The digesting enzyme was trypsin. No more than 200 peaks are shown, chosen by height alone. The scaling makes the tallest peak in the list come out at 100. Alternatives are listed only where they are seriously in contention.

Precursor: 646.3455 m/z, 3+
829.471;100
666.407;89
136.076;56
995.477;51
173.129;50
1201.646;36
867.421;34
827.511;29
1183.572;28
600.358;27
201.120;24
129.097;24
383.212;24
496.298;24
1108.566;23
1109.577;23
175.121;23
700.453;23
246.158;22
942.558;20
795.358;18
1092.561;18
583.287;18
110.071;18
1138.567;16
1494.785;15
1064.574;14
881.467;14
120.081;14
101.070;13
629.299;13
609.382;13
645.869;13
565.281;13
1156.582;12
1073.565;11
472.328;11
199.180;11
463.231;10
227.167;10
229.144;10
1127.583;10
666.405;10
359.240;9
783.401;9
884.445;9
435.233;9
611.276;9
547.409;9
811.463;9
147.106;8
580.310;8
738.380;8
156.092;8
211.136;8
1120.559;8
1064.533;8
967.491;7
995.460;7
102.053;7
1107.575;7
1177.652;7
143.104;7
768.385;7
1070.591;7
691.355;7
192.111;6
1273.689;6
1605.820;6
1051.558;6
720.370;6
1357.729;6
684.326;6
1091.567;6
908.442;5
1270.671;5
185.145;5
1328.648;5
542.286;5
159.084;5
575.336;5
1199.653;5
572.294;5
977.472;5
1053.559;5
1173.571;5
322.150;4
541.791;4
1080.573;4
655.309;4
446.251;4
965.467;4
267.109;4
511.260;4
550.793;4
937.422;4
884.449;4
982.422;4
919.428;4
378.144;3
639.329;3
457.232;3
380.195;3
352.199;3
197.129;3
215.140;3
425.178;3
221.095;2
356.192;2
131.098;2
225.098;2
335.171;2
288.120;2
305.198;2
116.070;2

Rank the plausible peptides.
SIIEHSAEQLYGLIHAR, 99%

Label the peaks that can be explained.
{"829.471": "y7", "136.076": "imm(Y)", "995.477": "b9", "173.129": "a2", "867.421": "b8", "201.120": "b2", "383.212": "y3", "496.298": "y4", "1108.566": "b10", "1109.577": "b10 isotope", "175.121": "y1", "246.158": "y2", "942.558": "y8", "110.071": "imm(H)", "1494.785": "y13", "101.070": "imm(Q)", "609.382": "y5", "666.405": "y6", "580.310": "b5", "738.380": "b7", "967.491": "a9", "192.111": "y3(2+)", "1605.820": "y14-H2O", "720.370": "b7-H2O", "1357.729": "y12", "1328.648": "b12", "1199.653": "y10", "977.472": "b9-H2O", "1080.573": "a10", "267.109": "int. EH", "380.195": "int. IEH", "425.178": "int. EHSA", "225.098": "int. HS", "288.120": "int. SAE", "305.198": "y5(2+)"}

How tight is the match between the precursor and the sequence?
The calculated value is m/z 646.3462, and the resulting error is -1.0 ppm.

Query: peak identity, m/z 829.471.
That peak, m/z 829.471, is y7: the last 7 residues (YGLIHAR), charge 1+.

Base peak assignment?
The signal at m/z 829.471 corresponds to y7, namely the last 7 residues (YGLIHAR), charge 1+.